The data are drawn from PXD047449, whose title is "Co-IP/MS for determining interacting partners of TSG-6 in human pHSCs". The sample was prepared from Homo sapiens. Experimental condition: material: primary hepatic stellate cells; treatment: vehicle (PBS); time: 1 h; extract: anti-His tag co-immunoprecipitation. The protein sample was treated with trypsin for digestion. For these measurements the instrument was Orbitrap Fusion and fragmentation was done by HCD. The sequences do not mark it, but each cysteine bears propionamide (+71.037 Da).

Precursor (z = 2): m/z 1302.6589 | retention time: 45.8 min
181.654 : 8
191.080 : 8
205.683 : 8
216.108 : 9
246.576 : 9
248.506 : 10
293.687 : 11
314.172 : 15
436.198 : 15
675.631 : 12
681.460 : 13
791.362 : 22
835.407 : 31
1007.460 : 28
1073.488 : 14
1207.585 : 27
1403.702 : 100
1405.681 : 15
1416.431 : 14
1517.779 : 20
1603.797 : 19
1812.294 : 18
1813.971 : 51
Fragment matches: b3 314.172, y3 436.198, b7 791.362, y7 835.407, y9 1007.460, y11 1207.585, y13 1403.702, y15 1603.797, y17 1813.971
Proposed peptide: DVVM[Oxidation]TQTPLSLPVSLGDQASISCR
Probability correct: 90%
Mass error: +3.7 ppm | Share of listed intensity explained: 65% | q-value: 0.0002 | Neutral mass: 2603.303 Da